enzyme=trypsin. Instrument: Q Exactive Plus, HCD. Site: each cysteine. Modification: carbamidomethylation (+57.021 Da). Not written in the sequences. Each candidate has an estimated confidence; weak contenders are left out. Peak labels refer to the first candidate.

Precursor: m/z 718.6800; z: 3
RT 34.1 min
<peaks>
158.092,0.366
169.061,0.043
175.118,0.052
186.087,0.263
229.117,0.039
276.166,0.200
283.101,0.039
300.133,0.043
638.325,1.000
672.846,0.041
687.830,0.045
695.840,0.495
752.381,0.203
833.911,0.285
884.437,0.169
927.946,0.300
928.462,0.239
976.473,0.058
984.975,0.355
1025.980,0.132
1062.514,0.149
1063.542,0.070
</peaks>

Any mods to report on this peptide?
Yes, the peptide bears deamidation on N8.

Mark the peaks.
y1 +R (175.118); y2 +T (276.166); y9 (1062.514); y11^2 +GR (638.325); y12^2 +N[+0.9840] (695.840); y13^2 +L (752.381); y14^2 +Y (833.911); y15^2 +T (884.437); y16^2 +S (927.946); y17^2 +N (984.975); b2 +NA (186.087); b3 +N (300.133); b2-NH3 (169.061); b3-NH3 (283.101); a2 (158.092); int. LN[+0.9840] (229.117)

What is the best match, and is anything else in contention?
NANSTYLN[+0.9840]GRPFGENLETR
ID confidence: very strong

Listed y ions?
y1, y2, y9, y11, y12, y13, y14, y15, y16 and y17.